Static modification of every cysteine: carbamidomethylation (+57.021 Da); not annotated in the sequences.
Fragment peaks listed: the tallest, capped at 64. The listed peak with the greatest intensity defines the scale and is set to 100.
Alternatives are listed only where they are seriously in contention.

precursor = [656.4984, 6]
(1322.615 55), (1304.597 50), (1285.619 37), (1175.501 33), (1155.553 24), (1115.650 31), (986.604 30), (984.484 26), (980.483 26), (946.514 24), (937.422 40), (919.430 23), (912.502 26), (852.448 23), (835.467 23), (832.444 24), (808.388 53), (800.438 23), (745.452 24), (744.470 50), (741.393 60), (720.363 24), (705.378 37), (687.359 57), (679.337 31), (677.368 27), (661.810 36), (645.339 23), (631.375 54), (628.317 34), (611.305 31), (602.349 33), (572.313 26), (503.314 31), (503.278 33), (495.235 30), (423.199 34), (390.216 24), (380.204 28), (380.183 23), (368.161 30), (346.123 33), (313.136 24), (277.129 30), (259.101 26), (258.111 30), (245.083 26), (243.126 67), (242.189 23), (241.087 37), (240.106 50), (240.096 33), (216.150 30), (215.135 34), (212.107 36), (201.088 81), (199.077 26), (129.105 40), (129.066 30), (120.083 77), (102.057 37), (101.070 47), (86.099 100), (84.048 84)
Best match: EQQEAIEHIDEVQNEIDRLNEQASEEILKVEQK
Reliability: possible
Peak assignments: imm. L/I (86.10), a1 (102.06), y1-H2O (129.11), b2-H2O (240.10), b2-NH3 (241.09), b2 (258.11), b3-H2O (368.16), y4 (503.28), y5 (631.38), b11(2+) (661.81), y6 (744.47), y8 (986.60), y9 (1115.65), b11-H2O (1304.60), b22-NH3(2+) (1322.62)

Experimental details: Species sampled: Homo sapiens. Deep single-shot proteome profiling of a human induced pluripotent stem cell line using a two-meter monolithic silica C18 capillary column without prefractionation. There are no experimental groups; runs appear to be repeated analyses of three samples. Protease used: trypsin. The measurements were made on TripleTOF 5600.